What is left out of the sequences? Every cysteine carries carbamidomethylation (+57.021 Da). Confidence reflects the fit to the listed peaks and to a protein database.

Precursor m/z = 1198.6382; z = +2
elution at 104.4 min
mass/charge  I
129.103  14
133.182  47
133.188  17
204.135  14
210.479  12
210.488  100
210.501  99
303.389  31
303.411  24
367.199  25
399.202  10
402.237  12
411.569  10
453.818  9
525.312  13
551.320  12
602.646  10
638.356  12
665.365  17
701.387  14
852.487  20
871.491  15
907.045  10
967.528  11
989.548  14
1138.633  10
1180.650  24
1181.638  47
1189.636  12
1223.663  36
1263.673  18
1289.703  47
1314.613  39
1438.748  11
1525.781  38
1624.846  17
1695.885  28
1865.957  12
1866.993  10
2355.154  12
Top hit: ASTGLTGLAVSTNPHHTLSALYGK
Confidence: confident, 99%
Modified residues: none; Calculated mass: 2395.2496 Da; Source protein: NADH dehydrogenase (Ubiquinone) 13 kDa B subunit (ND-13B, Q9VTB4); Protein positions: 7-30; Protein's organism: Drosophila melanogaster; Observed mass: 2395.262 Da
Assignments:
y1-H2O	129.103
y2	204.135
y3	367.199
y5	551.320
y6	638.356
b8	701.387
y8	852.487
b10	871.491
y9	989.548
prec-H2O++	1189.636
y11	1223.663
y13	1438.748
y14	1525.781
y15	1624.846
y16	1695.885

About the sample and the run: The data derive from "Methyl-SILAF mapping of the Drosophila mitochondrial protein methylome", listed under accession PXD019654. Sample: Drosophila melanogaster. The digest was prepared with trypsin. The experiment used HCD for fragmentation.